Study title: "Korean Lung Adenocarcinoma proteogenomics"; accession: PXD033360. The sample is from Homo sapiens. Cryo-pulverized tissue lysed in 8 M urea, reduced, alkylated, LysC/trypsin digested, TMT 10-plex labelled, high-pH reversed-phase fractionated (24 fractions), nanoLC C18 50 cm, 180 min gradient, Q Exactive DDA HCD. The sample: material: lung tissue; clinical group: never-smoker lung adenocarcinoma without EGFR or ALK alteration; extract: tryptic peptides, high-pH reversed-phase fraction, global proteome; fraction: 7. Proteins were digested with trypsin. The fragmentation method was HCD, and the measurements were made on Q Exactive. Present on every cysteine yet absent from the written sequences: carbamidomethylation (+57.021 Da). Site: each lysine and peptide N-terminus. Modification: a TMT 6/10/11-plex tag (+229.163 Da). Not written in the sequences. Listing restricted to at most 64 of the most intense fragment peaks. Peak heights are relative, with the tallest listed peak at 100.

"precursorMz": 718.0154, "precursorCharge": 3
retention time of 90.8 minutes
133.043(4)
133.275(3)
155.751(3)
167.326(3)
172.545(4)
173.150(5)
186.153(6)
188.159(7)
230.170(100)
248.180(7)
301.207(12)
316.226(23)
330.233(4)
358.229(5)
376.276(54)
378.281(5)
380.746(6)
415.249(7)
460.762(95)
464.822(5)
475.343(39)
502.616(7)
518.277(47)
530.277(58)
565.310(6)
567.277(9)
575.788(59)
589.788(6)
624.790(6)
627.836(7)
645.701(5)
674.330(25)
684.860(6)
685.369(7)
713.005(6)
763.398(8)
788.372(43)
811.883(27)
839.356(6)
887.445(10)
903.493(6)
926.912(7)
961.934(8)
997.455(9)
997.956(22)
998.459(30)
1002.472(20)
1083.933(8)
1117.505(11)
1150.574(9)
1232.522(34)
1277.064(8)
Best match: AGGDSGNVDDDCERVK
Confidence in the match: 99%
Mods: only the fixed ones | Theoretical neutral mass: 2151.0268 Da | Error: -1.1 ppm
What each peak is: 133.043 -> imm. C(cam), 230.170 -> cleaved tag, 301.207 -> b1+, 316.226 -> y3++, 330.233 -> a2+, 358.229 -> b2+, 376.276 -> y1+, 380.746 -> y4++, 415.249 -> b3+, 460.762 -> y5++, 475.343 -> y2+, 518.277 -> y6++, 530.277 -> b4+, 567.277 -> y7-NH3++, 575.788 -> y7++, 624.790 -> y8-NH3++, 674.330 -> b6+, 788.372 -> b7+, 811.883 -> y12++, 839.356 -> b14++, 887.445 -> b8+, 903.493 -> y5-NH3+, 1002.472 -> b9+, 1117.505 -> b10+, 1150.574 -> y7+, 1232.522 -> b11+